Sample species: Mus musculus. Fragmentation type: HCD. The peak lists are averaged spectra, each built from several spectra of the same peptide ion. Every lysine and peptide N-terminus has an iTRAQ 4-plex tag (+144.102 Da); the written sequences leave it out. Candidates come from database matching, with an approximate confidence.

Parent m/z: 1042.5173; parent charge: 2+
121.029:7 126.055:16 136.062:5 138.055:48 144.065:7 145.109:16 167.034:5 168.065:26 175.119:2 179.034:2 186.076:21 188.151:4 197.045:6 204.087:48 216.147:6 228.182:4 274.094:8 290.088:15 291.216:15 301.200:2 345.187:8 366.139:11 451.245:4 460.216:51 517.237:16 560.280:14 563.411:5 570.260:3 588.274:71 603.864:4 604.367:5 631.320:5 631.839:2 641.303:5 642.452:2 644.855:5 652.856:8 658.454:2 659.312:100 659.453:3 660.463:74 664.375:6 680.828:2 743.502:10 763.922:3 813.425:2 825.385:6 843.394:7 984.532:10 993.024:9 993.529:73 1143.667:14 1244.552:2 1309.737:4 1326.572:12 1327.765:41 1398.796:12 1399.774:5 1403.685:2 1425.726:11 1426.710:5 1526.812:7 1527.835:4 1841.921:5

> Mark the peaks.
291.216 y1 +K
563.411 y2 +K
660.463 y3 +P
1425.726 y10
216.147 b1 +A
345.187 b2 +E
460.216 b3 +D
517.237 b4 +G
588.274 b5 +A
659.312 b6 +A
843.394 b8 +PS
642.452 y3-H2O
743.502 y4-H3PO4
1143.667 y8-H3PO4
664.375 y10-H3PO4^2
1398.796 y11-H3PO4
763.922 y13-H3PO4^2
570.260 b5-H2O
641.303 b6-H2O
825.385 b8-H2O
188.151 a1
560.280 a5
631.320 a6
993.529 precursor-H3PO4^2
145.109 cleaved tag
1426.710 y10 M+1

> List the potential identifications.
AEDGAAPSPSSET(ph)PKK (90%)

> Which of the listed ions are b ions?
b1, b2, b3, b4, b5, b6 and b8.

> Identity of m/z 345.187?
m/z 345.187 = b2; the first 2 residues (AE), charge 1+.

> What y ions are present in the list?
y1, y2, y3 and y10.

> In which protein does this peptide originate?
Myristoylated alanine-rich C-kinase substrate (Marcks, P26645), residues 131 to 146.